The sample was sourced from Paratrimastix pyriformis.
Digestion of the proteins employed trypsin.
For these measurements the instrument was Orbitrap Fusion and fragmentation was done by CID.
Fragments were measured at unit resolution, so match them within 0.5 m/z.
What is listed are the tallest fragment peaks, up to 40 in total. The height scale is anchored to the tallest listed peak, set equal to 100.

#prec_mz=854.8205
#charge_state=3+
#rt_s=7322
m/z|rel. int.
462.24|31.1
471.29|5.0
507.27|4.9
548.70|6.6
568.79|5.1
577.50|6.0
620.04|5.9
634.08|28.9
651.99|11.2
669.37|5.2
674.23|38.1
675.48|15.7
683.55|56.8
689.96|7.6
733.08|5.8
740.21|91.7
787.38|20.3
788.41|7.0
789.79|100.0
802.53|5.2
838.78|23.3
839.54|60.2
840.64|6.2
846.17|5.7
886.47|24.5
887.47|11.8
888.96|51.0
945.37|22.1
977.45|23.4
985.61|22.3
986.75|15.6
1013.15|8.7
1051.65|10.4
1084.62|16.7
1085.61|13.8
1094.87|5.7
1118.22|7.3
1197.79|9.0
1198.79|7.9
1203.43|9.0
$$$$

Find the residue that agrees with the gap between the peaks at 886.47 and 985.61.
Measured gap 99.14 versus residue mass 99.07: a match to valine (V).

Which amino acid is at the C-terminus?
R (arginine).

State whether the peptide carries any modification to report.
Yes. Present: a TMT 6/10/11-plex tag on the N-terminus.

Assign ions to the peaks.
462.24: y4, 471.29: b3, 577.50: b9(2+), 634.08: b10(2+), 674.23: y6, 683.55: b11(2+), 740.21: b12(2+), 787.38: y7, 788.41: y7 M+1, 789.79: b13(2+), 886.47: y8, 887.47: y8 M+1, 888.96: b15(2+), 945.37: b16(2+), 985.61: y9, 986.75: y9 M+1, 1084.62: y10, 1085.61: y10 M+1, 1197.79: y11, 1198.79: y11 M+1

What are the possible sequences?
#1 [TMT6plex]-VAARPENEGLVIVVVLPDTGER [99%]

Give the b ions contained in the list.
b3, b9, b10, b11, b12, b13, b15 and b16.

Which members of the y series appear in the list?
y4, y6, y7, y8, y9, y10 and y11.